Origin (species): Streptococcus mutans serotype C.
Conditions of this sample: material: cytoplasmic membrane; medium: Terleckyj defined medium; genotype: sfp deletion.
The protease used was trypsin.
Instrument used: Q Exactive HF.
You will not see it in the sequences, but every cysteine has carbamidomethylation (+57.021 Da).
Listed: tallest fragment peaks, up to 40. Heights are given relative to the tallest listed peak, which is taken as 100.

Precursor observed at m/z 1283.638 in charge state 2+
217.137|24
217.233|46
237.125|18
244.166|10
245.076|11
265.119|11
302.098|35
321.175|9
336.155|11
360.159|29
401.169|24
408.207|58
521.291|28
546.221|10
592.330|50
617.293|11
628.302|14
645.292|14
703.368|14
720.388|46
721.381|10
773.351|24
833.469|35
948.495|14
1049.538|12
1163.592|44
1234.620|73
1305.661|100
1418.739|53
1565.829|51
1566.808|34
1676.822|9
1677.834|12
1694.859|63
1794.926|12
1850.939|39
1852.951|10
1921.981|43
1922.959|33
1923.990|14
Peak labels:
321.175,y3
408.207,y4
521.291,y5
592.330,y6
720.388,y7
833.469,y8
948.495,y9
1049.538,y10
1163.592,y11
1234.620,y12
1305.661,y13
1418.739,y14
1565.829,y15
1694.859,y16
1850.939,y18
1921.981,y19
360.159,b3
546.221,b5
645.292,b6
773.351,b8
703.368,y7-NH3
1676.822,y16-H2O
1677.834,y16-NH3
217.137,a2
617.293,a6
245.076,internal-DE
302.098,internal-DEG
401.169,internal-DEGV
Proposed peptide: MIDEGVAGVEFIAANTDIQALSSSK, firm, 99%
PTMs: none; Elemental formula: C110H180N28O40S; Explained intensity: 81%; Cleavages seen: 19 of 24; Source protein: Cell division protein FtsZ (ftsZ, A0AAX1K0U4); Species: Streptococcus mutans; Precursor neutral mass: 2565.261 Da; Stretches of unproven order: M1-D3, E4-G5, S23-K25